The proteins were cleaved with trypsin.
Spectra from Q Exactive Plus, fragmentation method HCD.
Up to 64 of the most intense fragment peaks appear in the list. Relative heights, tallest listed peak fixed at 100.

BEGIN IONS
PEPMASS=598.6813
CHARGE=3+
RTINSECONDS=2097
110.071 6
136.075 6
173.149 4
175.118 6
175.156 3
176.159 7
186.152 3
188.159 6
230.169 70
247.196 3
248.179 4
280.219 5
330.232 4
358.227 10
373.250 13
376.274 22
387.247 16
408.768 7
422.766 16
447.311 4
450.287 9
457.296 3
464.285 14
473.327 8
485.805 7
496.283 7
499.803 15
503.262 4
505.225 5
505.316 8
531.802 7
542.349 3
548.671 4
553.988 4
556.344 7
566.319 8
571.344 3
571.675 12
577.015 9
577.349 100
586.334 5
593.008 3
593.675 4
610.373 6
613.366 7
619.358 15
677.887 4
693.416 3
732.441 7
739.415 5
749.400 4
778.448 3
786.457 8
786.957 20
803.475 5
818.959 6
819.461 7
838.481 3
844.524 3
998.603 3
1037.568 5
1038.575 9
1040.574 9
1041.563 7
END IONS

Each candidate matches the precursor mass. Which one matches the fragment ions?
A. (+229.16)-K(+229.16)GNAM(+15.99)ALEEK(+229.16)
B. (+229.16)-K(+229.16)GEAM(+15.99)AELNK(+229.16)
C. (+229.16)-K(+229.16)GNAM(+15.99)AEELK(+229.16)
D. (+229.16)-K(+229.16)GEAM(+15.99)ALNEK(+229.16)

Choice D, (+229.16)-K(+229.16)GEAM(+15.99)ALNEK(+229.16).

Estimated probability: 0.99
Marked peaks: intact tag = 230.17, y1 = 376.27, b3^2+ = 387.25, b4^2+ = 422.77, b5^2+ = 496.28, y2 = 505.32, b6^2+ = 531.80, prec-CH4SO^3+ = 577.35, prec-NH3^3+ = 593.01, y3 = 619.36, y4 = 732.44, y5-NH3 = 786.46, y5 = 803.48, b4 = 844.52, b6-CH4SO = 998.60